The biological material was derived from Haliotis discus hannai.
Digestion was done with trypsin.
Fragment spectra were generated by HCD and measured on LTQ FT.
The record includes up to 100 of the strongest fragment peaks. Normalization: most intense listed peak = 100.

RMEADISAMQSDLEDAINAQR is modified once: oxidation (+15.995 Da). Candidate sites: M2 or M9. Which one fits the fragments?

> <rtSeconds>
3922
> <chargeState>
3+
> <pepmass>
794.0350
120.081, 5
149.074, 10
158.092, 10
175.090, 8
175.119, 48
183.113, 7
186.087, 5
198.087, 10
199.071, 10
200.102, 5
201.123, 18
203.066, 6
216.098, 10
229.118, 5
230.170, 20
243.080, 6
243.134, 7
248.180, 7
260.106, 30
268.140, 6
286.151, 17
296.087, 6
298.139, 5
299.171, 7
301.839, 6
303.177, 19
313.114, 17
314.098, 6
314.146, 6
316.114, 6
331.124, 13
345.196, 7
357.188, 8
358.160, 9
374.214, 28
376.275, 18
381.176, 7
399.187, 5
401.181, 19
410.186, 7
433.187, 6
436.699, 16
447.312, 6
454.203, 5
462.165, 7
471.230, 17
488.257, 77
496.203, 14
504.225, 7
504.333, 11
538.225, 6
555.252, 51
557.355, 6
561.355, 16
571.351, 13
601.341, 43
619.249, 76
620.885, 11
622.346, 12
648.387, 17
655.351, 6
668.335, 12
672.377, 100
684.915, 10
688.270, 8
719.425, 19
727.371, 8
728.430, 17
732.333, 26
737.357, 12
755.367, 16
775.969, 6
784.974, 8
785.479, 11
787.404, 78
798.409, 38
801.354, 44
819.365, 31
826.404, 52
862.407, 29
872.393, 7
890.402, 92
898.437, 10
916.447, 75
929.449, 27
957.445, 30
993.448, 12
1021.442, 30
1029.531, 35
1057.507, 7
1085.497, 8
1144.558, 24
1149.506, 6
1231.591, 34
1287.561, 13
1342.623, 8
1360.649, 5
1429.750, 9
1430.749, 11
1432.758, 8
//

b5 at 619.249, b7 at 819.365 and b8 at 890.402 can be explained by M2 but not by M9. The modified site is M2, giving RM[Oxidation]EADISAMQSDLEDAINAQR.

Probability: 99%
Fragment matches:
158.092 → y1-NH3
175.119 → y1
183.113 → internal-IS-H2O
186.087 → internal-NA
198.087 → internal-QS-H2O
200.102 → internal-AQ
201.123 → internal-IS
203.066 → internal-SD
216.098 → internal-QS
229.118 → internal-DI
243.134 → internal-LE
260.106 → internal-MQ
286.151 → y2-NH3
299.171 → internal-AIN
303.177 → y2
313.114 → internal-QSD-H2O
314.146 → internal-NAQ
316.114 → internal-EAD
331.124 → internal-QSD
357.188 → y3-NH3
358.160 → b6-NH3^2
374.214 → y3
401.181 → b7-H2O^2
410.186 → b7^2
433.187 → b3
436.699 → b8-H2O^2
462.165 → internal-MQSD
471.230 → y4-NH3
488.257 → y4
504.225 → b4
555.252 → b5-CH4SO
601.341 → y5
619.249 → b5
655.351 → y6-NH3
668.335 → b6-CH4SO
672.377 → y6
732.333 → b6
755.367 → b7-CH4SO
787.404 → y7
801.354 → b7-H2O
819.365 → b7
826.404 → b8-CH4SO
862.407 → a8
872.393 → b8-H2O
890.402 → b8
898.437 → y8-H2O
916.447 → y8
957.445 → b9-CH4SO
993.448 → a9
1021.442 → b9
1029.531 → y9
1085.497 → b10-CH4SO
1144.558 → y10
1149.506 → b10
1231.591 → y11
1287.561 → b12-CH4SO
1342.623 → y12-NH3